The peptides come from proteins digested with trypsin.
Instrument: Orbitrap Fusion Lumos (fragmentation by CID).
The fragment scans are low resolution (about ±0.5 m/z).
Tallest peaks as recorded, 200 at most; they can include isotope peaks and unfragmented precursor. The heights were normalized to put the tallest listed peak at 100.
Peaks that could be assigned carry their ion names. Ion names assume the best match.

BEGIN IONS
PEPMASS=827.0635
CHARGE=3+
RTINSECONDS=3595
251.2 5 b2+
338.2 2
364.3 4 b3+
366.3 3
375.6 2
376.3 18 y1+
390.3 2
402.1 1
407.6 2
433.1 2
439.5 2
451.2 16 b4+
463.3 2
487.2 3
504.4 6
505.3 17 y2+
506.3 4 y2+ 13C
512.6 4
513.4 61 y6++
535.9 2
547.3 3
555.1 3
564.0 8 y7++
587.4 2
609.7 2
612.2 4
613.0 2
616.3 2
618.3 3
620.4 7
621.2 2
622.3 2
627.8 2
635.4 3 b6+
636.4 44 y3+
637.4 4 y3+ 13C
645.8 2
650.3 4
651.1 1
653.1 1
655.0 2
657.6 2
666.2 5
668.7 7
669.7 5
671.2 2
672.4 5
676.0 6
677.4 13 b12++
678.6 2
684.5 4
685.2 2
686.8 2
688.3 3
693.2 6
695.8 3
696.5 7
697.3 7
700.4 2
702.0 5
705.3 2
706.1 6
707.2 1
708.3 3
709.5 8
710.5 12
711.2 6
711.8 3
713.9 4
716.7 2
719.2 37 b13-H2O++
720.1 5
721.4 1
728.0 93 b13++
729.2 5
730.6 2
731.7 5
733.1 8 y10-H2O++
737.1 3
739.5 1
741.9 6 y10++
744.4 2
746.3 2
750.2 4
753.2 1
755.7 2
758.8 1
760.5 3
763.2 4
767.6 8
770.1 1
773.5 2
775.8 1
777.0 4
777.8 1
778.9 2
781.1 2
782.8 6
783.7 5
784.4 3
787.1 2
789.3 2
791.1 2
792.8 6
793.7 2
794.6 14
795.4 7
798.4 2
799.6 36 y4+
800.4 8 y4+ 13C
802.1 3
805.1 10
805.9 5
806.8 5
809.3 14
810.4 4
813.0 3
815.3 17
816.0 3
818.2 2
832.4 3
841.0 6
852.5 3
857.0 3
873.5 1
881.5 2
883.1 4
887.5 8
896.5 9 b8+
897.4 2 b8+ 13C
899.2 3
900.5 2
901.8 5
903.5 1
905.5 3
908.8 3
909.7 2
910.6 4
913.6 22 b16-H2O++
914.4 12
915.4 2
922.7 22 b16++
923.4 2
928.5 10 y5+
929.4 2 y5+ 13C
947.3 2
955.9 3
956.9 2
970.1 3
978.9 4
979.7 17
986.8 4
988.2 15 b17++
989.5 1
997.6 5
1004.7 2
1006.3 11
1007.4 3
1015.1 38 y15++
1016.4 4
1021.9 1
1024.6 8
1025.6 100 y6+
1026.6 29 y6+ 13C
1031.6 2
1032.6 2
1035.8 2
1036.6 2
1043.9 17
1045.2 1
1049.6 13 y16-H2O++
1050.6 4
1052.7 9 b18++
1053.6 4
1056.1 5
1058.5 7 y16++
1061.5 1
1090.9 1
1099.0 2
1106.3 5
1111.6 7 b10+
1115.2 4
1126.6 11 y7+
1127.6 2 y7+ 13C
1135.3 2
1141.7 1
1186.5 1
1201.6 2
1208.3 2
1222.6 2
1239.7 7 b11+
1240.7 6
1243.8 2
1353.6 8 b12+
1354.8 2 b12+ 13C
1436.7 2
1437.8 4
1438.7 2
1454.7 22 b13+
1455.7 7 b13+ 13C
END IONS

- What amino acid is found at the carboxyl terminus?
  K, that is, lysine.

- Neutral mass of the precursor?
  2478.169 Da, found by subtracting 1.00728 from the m/z and multiplying the difference by 3.

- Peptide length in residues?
  19 residues long.

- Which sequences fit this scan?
  LHISPSNM(ox)TNQNTPEYMEK(tmt)
Est. probability: 99%
Close rivals: none

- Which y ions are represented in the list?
  y1, y2, y3, y4, y5, y6, y7, y10, y15 and y16.

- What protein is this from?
  Histone deacetylase 2 (HDAC2, Q92769), residues 344 to 362.